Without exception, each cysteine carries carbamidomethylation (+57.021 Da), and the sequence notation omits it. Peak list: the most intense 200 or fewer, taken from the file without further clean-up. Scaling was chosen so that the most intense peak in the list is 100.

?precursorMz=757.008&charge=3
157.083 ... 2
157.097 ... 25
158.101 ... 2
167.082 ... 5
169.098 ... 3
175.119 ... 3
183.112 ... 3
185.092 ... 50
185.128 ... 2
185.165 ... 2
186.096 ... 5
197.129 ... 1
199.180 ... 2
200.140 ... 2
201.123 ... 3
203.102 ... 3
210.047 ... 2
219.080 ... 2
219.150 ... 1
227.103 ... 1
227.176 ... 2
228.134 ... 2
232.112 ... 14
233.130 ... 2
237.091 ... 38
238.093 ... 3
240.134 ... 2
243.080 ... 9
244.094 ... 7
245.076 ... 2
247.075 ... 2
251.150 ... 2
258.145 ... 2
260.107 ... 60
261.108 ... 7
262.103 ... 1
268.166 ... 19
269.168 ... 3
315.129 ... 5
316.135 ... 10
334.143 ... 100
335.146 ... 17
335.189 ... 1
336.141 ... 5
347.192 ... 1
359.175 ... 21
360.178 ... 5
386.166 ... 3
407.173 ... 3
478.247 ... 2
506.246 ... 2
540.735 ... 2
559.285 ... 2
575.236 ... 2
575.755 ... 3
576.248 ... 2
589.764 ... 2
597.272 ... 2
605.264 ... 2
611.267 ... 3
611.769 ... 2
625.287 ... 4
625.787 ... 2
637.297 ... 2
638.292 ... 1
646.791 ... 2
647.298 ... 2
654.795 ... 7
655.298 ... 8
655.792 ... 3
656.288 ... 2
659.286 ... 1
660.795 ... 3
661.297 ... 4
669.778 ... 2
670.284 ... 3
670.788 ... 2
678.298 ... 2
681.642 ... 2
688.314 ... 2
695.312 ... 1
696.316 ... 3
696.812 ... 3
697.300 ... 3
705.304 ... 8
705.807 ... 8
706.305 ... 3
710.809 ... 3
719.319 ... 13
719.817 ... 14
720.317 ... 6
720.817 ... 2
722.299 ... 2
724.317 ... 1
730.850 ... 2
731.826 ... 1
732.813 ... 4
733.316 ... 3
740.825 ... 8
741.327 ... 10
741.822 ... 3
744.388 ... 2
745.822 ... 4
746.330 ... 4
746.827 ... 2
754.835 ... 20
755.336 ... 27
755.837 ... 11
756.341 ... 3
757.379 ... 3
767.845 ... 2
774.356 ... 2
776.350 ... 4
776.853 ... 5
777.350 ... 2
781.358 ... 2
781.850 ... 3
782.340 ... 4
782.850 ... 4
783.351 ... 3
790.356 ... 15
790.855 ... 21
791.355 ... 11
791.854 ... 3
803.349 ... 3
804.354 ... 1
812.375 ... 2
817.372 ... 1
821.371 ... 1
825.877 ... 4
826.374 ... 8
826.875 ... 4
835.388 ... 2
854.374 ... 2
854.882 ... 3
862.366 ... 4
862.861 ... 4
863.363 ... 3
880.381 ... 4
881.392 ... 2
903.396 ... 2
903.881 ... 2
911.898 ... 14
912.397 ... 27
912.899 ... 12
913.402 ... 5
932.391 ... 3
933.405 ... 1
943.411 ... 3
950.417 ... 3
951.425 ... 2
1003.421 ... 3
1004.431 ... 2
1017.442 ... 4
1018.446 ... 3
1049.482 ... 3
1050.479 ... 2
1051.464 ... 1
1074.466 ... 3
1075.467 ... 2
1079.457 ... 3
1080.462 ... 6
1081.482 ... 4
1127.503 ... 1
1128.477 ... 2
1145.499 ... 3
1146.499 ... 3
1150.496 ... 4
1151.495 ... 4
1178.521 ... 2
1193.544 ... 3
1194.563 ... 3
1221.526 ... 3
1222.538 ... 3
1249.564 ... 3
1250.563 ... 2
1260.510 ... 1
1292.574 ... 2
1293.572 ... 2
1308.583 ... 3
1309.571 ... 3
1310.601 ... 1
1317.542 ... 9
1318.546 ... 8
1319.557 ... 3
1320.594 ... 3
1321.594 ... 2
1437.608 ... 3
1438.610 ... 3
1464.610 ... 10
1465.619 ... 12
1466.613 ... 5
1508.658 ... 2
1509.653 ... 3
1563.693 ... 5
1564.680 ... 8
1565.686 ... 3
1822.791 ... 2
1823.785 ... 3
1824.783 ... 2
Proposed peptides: {"VCVFGDQHHLDEAAAGDIPSM": "near certain"}
Intensity explained: 62%
Cleavages seen: 16 of 20
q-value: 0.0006
Specificity: one end was not made by the enzyme
Stretches of unproven order: V1-C2, G5-D6, Q7-H8, S20-M21
Identified fragments: 157.097 (int. PS-CO); 158.101 (int. PS-CO M+1); 167.082 (int. PS-H2O); 185.092 (int. PS); 186.096 (int. PS M+1); 219.080 (y2-H2O); 232.112 (a2); 237.091 (y2); 238.093 (y2 M+1); 244.094 (int. DQ); 245.076 (int. DE); 251.150 (int. HL); 260.107 (b2); 261.108 (b2 M+1); 315.129 (int. AAGD); 316.135 (y3-H2O); 334.143 (y3); 335.146 (y3 M+1); 359.175 (b3); 360.178 (b3 M+1); 407.173 (int. CVF); 478.247 (a4); 506.246 (b4); 540.735 (b9++); 597.272 (b10++); 654.795 (b11++); 655.298 (b11++ M+1); 678.298 (b6); 710.809 (b12-NH3++); 719.319 (b12++); 719.817 (b12++ M+1); 720.317 (b12++ M+2); 720.817 (b12++ M+3); 745.822 (b13-H2O++); 746.330 (b13-NH3++); 746.827 (b13-NH3++ M+1); 754.835 (b13++); 755.336 (b13++ M+1); 755.837 (b13++ M+2); 756.341 (b13++ M+3); 781.358 (b14-H2O++); 781.850 (b14-NH3++); 790.356 (b14++); 790.855 (b14++ M+1); 791.355 (b14++ M+2); 791.854 (b14++ M+3); 825.877 (b15++); 826.374 (b15++ M+1); 826.875 (b15++ M+2); 854.374 (b16++); 854.882 (b16++ M+1); 911.898 (b17++); 912.397 (b17++ M+1); 912.899 (b17++ M+2); 913.402 (b17++ M+3); 943.411 (b8); 1051.464 (b20-H2O++); 1080.462 (b9); 1193.544 (b10); 1308.583 (b11); 1437.608 (b12); 1438.610 (b12 M+1); 1508.658 (b13); 1509.653 (b13 M+1); 1822.791 (b17); 1823.785 (b17 M+1); 1824.783 (b17 M+2)

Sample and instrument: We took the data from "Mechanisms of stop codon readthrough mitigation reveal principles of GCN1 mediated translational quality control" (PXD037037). Species in the dataset: Caenorhabditis elegans and Homo sapiens. Proteolysis was carried out with trypsin. Instrument: Q Exactive HF; fragmentation: HCD.